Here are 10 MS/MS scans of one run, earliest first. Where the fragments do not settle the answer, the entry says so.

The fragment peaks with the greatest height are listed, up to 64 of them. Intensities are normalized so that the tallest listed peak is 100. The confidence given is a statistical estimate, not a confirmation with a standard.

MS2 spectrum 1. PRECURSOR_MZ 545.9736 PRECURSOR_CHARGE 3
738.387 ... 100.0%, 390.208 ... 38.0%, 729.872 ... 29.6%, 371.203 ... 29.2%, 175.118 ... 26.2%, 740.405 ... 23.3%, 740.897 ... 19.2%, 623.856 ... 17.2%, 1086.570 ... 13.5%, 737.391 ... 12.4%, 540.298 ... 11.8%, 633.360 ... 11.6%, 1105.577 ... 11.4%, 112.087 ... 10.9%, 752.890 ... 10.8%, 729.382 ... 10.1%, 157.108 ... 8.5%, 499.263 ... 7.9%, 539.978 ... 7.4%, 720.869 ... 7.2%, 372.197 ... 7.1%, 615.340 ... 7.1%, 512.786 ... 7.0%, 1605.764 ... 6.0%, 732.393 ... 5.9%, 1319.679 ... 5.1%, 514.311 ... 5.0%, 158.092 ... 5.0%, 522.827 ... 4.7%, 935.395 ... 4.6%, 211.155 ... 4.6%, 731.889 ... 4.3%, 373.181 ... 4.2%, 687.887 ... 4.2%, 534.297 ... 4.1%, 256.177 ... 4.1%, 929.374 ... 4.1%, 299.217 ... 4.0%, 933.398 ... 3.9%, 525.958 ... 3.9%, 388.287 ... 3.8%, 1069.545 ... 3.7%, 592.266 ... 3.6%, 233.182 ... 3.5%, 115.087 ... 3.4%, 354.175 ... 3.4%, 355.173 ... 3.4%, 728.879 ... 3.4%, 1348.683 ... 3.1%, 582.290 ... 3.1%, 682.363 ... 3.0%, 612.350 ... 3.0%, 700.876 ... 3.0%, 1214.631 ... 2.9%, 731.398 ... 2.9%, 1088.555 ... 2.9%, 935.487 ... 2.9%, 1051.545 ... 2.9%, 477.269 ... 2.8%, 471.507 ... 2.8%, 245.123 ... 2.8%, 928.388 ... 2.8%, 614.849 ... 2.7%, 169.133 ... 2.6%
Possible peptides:
* RVDQLK[TMTpro]SDQSR, 0.99
Theoretical neutral mass: 1634.9025 Da | Intensity explained: 47% | Bonds covered: 9 of 10
Peak assignments: 390.208 -> y3, 371.203 -> b3, 175.118 -> y1, 740.405 -> y10 2+, 623.856 -> b8 2+, 540.298 -> parent-NH3 3+, 633.360 -> y8 2+, 112.087 -> imm. R-NH3, 157.108 -> y1-H2O, 499.263 -> b4, 539.978 -> parent-H2O 3+, 372.197 -> y3-H2O, 615.340 -> b8-NH3 2+, 512.786 -> y6 2+, 732.393 -> y10-NH3 2+ M+1, 514.311 -> b6-NH3 2+, 158.092 -> y1-NH3, 522.827 -> b6 2+, 731.889 -> y10-NH3 2+, 373.181 -> y3-NH3, 687.887 -> b9 2+, 256.177 -> b2, 592.266 -> y5, 354.175 -> b3-NH3, 682.363 -> y9-NH3 2+, 612.350 -> b5, 731.398 -> b10 2+, 245.123 -> y2-NH3, 614.849 -> b8-H2O 2+

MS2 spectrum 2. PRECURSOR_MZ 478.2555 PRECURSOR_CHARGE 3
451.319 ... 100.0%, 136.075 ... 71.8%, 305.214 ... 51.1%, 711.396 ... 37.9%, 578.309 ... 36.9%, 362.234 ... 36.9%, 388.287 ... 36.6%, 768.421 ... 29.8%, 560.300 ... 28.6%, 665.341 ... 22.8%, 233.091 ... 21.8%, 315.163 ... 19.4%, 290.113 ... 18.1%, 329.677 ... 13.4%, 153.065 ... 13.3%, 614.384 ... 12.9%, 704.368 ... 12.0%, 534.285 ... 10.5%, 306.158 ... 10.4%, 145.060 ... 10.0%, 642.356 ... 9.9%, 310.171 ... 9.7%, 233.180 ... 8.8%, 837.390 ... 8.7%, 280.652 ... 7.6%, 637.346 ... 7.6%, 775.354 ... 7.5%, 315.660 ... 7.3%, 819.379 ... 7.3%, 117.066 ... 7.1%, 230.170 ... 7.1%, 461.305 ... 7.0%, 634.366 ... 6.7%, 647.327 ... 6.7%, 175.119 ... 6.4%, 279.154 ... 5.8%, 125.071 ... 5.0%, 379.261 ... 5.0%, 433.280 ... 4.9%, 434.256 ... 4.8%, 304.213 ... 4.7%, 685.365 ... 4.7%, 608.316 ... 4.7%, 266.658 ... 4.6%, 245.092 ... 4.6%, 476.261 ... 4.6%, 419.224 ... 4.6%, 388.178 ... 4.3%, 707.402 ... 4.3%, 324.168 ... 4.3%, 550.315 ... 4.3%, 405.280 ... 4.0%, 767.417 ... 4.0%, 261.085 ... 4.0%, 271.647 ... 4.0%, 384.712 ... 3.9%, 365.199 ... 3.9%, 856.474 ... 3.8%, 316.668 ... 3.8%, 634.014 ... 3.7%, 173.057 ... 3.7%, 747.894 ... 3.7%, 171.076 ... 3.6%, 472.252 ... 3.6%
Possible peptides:
* [TMTpro]-GDTSGD[Dehydrated]YK[TMTpro], 0.85
Theoretical neutral mass: 1431.7491 Da | Intensity explained: 61% | Bonds covered: 6 of 7
Peak assignments: 451.319 -> y1, 136.075 -> imm. Y, 305.214 -> tag ion, 711.396 -> y3, 578.309 -> b3, 362.234 -> b1, 768.421 -> y4, 560.300 -> b3-H2O, 665.341 -> b4, 233.091 -> D[Dehydrated]Y-CO internal, 614.384 -> y2, 145.060 -> SG internal, 637.346 -> a4, 819.379 -> b6, 117.066 -> SG-CO internal, 647.327 -> b4-H2O, 419.224 -> y5-H2O 2+, 550.315 -> a3, 261.085 -> D[Dehydrated]Y internal, 384.712 -> y4 2+, 472.252 -> parent-H2O 3+

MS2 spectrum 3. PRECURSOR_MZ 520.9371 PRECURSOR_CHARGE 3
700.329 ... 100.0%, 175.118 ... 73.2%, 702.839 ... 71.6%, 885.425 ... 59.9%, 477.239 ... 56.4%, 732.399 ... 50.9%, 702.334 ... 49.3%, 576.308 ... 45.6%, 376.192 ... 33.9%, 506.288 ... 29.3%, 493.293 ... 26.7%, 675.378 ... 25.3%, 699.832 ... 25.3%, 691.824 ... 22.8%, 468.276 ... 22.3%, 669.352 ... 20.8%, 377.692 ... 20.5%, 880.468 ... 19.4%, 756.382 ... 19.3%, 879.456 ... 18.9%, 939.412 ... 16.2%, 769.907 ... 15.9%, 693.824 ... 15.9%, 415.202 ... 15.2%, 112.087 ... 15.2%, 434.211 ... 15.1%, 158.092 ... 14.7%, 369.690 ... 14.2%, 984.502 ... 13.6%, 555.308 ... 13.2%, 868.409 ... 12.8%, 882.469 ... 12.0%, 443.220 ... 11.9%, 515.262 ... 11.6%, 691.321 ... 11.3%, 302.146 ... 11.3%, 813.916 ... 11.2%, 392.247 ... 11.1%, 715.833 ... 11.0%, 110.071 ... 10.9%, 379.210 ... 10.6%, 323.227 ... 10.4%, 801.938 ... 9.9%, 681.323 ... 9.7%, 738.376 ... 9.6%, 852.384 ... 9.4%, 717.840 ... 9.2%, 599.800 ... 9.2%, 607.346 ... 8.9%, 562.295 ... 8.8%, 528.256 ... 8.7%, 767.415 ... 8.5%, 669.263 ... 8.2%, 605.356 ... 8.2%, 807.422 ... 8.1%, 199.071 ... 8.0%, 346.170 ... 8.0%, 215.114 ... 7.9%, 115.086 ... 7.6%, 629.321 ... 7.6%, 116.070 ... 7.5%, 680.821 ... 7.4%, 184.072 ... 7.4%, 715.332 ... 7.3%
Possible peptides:
* [TMTpro]-YSNSEVVTGSGR as its M+1 isotope, 0.99
Theoretical neutral mass: 1558.7912 Da | Intensity explained: 35% | Bonds covered: 9 of 11
Peak assignments: 175.118 -> y1, 885.425 -> b5, 477.239 -> y5, 576.308 -> y6, 376.192 -> y4, 675.378 -> y7, 468.276 -> b1, 669.352 -> b3, 756.382 -> b4, 112.087 -> imm. R-NH3, 158.092 -> y1-NH3, 984.502 -> b6, 555.308 -> b2, 302.146 -> y3-NH3, 738.376 -> b4-H2O, 215.114 -> y2-NH3

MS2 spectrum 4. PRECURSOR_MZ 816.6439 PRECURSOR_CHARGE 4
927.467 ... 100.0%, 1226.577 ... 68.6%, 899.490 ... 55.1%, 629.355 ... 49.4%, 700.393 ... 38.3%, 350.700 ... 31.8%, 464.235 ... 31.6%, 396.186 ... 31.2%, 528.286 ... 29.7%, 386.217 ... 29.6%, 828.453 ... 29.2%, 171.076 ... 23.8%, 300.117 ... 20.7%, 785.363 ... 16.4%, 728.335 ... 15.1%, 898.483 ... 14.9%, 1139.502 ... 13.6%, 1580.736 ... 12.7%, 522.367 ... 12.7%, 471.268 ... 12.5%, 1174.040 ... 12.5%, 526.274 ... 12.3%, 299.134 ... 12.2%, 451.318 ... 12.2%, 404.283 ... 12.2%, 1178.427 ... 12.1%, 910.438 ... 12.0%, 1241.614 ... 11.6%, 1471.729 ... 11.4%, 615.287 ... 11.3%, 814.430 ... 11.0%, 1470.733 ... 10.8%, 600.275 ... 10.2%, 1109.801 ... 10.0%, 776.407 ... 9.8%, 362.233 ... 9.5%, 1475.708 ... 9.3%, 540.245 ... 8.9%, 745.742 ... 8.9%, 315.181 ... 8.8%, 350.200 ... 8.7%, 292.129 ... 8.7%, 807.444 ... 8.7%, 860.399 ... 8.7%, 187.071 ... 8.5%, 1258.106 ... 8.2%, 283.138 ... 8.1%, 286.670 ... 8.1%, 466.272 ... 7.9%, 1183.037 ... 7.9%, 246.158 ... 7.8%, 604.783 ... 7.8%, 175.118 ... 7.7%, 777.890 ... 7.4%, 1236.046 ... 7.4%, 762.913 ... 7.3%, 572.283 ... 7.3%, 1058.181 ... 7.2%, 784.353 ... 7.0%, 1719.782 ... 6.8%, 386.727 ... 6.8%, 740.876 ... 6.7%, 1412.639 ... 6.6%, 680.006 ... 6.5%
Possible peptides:
* [TMTpro]-GPP[Oxidation]GAAGAP[Oxidation]GPQGFQGPAGEP[Oxidation]GEP[Oxidation]GQTGPAGAR, 0.35
Peak assignments: 927.467 -> y10, 1226.577 -> y13, 899.490 -> b8, 629.355 -> b4, 700.393 -> b5, 464.235 -> y10 2+, 396.186 -> P[Oxidation]GPQ internal, 528.286 -> y6, 828.453 -> b7, 171.076 -> P[Oxidation]G internal, 300.117 -> GEP[Oxidation] internal, 1580.736 -> y17, 471.268 -> y5, 1174.040 -> y25-H2O 2+, 299.134 -> P[Oxidation]GQ internal, 910.438 -> y10-NH3, 615.287 -> PQGFQG internal, 814.430 -> y9, 600.275 -> P[Oxidation]GPQGF internal, 362.233 -> b1, 187.071 -> GE internal, 283.138 -> GPQ internal, 1183.037 -> y25 2+, 246.158 -> y2, 604.783 -> y13-H2O 2+, 175.118 -> y1, 1412.639 -> y15

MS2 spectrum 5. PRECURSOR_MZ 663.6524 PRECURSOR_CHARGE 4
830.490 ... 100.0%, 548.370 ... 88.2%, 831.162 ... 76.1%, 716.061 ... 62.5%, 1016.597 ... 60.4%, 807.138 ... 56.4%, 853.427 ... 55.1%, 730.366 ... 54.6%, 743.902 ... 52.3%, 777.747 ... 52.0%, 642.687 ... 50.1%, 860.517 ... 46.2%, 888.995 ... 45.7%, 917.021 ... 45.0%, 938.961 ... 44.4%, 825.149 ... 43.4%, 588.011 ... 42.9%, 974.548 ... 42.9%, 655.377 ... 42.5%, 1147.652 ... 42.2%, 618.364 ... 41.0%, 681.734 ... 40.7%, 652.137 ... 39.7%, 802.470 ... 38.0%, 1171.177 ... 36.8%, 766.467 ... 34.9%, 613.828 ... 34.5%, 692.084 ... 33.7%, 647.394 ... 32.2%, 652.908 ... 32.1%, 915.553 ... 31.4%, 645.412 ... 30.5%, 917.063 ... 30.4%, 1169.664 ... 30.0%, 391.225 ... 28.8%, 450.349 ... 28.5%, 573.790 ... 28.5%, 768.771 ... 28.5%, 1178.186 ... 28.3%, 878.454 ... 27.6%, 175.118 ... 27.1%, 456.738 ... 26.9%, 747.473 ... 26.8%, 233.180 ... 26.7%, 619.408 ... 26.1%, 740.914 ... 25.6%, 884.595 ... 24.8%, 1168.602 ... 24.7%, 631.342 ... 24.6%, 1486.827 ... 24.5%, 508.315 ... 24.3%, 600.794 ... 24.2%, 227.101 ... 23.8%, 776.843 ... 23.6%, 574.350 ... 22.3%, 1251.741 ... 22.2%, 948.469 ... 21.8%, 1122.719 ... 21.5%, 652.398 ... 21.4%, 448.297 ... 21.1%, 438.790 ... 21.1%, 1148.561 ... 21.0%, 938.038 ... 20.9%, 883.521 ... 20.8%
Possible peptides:
* [TMTpro]-FK[TMTpro]MPEMNIK[TMTpro]APK[TMTpro] as its M+1 isotope, 0.70
Peak assignments: 548.370 -> y2, 1016.597 -> b9 2+, 743.902 -> b7 2+, 619.408 -> y3, 508.315 -> b3 2+

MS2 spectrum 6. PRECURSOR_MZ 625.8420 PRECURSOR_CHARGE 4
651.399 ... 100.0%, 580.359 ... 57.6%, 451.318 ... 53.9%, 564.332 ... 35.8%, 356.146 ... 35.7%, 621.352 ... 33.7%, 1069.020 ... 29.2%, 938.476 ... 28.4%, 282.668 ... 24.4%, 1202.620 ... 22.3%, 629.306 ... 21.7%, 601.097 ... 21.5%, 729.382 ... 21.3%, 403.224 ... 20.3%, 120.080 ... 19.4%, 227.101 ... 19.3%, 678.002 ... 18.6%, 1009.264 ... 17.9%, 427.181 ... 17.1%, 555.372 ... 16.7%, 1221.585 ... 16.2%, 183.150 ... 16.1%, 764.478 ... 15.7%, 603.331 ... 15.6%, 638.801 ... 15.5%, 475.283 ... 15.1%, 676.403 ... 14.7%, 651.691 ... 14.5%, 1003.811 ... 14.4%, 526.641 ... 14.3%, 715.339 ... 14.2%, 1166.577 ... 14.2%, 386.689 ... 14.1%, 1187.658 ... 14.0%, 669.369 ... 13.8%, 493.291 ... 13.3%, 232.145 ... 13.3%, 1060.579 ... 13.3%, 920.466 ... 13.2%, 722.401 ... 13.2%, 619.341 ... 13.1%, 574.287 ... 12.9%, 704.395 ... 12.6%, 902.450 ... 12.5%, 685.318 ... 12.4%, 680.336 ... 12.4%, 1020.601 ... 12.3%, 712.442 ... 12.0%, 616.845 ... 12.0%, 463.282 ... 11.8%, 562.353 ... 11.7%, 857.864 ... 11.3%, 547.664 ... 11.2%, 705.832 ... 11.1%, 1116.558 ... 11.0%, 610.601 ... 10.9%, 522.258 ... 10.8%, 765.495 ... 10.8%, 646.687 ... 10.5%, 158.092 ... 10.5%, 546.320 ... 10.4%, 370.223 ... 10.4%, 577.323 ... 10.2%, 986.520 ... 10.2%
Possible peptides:
* [TMTpro]-TSAGTTDPEEATRLLAEK[TMTpro] as its M+2 isotope, 0.90
Theoretical neutral mass: 2497.3521 Da | Intensity explained: 42% | Bonds covered: 9 of 17
Peak assignments: 651.399 -> y3, 580.359 -> y2, 451.318 -> y1, 564.332 -> b3, 356.146 -> PEE internal, 621.352 -> b4, 938.476 -> b7, 427.181 -> PEEA internal, 764.478 -> y4, 603.331 -> b4-H2O, 475.283 -> b2-H2O, 669.369 -> y16 3+, 493.291 -> b2, 920.466 -> b7-H2O, 722.401 -> b5, 704.395 -> b5-H2O, 562.353 -> y2-H2O, 546.320 -> b3-H2O

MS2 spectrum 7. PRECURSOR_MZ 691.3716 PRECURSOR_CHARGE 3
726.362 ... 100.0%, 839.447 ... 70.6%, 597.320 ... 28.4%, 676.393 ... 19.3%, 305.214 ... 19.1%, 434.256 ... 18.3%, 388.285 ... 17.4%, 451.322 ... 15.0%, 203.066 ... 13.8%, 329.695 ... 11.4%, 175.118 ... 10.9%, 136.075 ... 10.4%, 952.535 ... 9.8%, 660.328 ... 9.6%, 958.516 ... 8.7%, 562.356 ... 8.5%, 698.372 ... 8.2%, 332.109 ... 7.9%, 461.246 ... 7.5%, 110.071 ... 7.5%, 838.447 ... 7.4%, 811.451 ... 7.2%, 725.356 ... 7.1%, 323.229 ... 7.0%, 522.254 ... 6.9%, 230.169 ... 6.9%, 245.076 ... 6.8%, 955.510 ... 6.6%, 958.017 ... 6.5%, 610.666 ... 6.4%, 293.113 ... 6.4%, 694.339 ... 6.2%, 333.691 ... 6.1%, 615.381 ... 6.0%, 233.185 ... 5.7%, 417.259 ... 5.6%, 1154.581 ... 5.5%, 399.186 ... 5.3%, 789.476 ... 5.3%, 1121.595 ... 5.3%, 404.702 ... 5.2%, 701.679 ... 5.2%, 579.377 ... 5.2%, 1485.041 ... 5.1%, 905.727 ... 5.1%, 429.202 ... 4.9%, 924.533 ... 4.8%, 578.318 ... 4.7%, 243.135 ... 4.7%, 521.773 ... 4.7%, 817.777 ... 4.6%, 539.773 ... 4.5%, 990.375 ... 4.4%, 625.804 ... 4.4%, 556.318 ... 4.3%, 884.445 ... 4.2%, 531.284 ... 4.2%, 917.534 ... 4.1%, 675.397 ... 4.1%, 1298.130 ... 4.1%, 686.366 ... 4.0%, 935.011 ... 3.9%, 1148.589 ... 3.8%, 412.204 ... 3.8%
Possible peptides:
* [TMTpro]-EYELLSDELN[Ammonia-loss]QK[TMTpro], 0.75
Peak assignments: 726.362 -> b3, 839.447 -> b4, 597.320 -> b2, 676.393 -> y3, 305.214 -> tag ion, 434.256 -> b1, 451.322 -> y1, 203.066 -> SD internal, 136.075 -> imm. Y, 952.535 -> b5, 562.356 -> y2-NH3, 698.372 -> a3, 332.109 -> SDE internal, 811.451 -> a4, 245.076 -> DE internal, 293.113 -> YE internal, 1154.581 -> b7, 789.476 -> y4, 579.377 -> y2, 924.533 -> a5, 243.135 -> EL internal

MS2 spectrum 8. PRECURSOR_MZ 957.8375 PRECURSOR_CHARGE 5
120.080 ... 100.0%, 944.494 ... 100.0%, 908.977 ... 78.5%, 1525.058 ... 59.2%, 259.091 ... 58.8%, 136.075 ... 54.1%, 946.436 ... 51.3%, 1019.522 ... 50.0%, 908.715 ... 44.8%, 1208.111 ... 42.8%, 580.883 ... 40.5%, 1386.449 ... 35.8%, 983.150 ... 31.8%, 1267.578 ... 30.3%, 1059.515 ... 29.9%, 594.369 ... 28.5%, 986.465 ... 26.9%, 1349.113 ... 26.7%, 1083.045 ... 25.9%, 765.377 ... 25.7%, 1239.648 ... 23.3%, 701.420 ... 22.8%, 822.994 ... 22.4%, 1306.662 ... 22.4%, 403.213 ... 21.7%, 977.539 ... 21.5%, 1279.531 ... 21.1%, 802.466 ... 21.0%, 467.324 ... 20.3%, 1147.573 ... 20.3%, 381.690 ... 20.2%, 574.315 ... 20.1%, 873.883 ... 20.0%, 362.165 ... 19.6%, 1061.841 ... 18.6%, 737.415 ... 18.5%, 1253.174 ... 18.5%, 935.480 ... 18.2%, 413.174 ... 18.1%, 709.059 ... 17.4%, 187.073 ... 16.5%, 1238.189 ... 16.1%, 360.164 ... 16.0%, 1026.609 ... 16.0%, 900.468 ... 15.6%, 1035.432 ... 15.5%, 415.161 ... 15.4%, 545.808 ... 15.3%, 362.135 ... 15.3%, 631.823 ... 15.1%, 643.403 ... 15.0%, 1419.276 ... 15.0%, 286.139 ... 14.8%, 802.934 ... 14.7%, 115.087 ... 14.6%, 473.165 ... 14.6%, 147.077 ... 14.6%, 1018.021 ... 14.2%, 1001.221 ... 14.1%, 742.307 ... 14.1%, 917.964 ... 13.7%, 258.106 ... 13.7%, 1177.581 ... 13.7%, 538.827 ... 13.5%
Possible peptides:
* [TMTpro]-SFRPLLGLPDADDDAFEEYSADVEEEEPEADHPQM[Oxidation]GVSQQ as its M+2 isotope, 0.35
* [TMTpro]-SFRPLLGLPDADDDAFEEYSADVEEEEPEADHP[Oxidation]QMGVSQQ as its M+2 isotope, 0.10
* [TMTpro]-SFRPLLGLPDADDDAFEEYSADVEEEEP[Oxidation]EADHPQMGVSQQ as its M+2 isotope, 0.10
The doubt is over which residue is modified.
Peak assignments for the leading candidate: 120.080 -> imm. F, 944.494 -> b15 2+, 908.977 -> b14 2+, 136.075 -> imm. Y, 362.165 -> y3, 935.480 -> b15-H2O 2+, 900.468 -> b14-NH3 2+, 643.403 -> b9 2+, 286.139 -> ADV internal, 147.077 -> y1, 1018.021 -> b16 2+, 258.106 -> y2-NH3

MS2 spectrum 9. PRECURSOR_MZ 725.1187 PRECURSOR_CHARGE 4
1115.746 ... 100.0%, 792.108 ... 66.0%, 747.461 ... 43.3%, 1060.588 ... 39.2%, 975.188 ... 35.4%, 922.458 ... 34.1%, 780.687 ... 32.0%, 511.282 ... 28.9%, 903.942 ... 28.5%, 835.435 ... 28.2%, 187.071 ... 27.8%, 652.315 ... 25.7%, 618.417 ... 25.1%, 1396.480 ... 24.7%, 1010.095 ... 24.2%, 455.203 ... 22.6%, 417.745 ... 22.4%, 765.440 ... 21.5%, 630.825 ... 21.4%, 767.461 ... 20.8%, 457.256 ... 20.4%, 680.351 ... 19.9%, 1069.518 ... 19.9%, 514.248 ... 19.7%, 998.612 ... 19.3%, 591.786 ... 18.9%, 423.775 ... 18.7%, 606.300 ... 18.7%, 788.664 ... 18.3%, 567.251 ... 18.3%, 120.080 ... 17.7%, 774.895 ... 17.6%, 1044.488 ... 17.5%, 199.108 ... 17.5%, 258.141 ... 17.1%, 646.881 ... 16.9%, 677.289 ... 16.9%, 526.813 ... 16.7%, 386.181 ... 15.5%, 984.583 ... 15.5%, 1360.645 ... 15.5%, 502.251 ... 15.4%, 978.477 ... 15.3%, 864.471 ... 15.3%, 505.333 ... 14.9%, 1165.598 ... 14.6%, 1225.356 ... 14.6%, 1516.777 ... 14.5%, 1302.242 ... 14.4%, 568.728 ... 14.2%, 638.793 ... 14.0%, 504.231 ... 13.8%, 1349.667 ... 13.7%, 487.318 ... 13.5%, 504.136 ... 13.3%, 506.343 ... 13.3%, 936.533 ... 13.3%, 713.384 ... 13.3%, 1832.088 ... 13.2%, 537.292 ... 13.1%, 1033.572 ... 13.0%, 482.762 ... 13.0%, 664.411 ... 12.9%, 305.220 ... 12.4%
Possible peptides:
* [TMTpro]-LSLESEGAGEGAAASPELSALEEAFR as its M+2 isotope, 0.60
Peak assignments: 747.461 -> b4, 922.458 -> y8, 835.435 -> y7, 618.417 -> b3, 120.080 -> imm. F, 505.333 -> b2, 487.318 -> b2-H2O

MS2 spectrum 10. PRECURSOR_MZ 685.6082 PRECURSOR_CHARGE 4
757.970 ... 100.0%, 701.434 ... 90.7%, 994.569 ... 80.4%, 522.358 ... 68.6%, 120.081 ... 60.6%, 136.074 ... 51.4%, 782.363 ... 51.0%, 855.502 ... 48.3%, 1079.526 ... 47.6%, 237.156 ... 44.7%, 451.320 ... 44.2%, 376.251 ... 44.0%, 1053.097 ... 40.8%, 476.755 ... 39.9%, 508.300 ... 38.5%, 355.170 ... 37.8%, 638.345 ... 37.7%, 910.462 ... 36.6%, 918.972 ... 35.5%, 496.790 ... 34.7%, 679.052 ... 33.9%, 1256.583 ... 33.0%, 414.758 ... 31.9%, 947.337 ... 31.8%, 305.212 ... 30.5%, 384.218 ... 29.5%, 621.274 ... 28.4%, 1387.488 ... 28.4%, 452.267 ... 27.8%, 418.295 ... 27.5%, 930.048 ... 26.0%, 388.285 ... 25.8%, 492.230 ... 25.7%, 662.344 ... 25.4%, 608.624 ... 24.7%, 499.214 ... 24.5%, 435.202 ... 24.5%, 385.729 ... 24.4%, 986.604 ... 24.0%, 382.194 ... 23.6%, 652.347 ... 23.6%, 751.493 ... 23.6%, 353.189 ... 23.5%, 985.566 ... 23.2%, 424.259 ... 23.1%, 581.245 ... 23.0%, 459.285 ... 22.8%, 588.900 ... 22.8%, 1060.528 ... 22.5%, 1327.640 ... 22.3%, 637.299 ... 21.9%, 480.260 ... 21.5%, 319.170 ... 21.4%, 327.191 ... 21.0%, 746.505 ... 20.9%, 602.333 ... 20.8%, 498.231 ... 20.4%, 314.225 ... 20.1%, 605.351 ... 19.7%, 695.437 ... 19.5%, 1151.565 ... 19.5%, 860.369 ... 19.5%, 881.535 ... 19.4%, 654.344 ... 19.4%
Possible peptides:
* [TMTpro]-APPWVPAM[Oxidation]GFTLAPSLGC[Carbamidomethyl]FVGSR as its M+1 isotope, 0.45
* [TMTpro]-APPWVP[Oxidation]AMGFTLAPSLGC[Carbamidomethyl]FVGSR as its M+1 isotope, 0.15
The doubt is over which residue is modified.
Peak assignments for the leading candidate: 120.081 -> imm. F, 782.363 -> y7, 855.502 -> b5, 1079.526 -> y10, 376.251 -> b1, 305.212 -> tag ion, 319.170 -> y3

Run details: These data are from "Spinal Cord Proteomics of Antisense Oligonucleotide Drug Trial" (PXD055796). The sample was sourced from Homo sapiens. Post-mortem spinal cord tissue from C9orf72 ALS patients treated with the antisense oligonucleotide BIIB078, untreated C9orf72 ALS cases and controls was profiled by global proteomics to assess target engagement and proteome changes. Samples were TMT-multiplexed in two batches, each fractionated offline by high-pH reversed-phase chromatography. Enzymatic digestion was performed using trypsin. Peptides were fragmented with HCD and the spectra were recorded on Orbitrap Astral.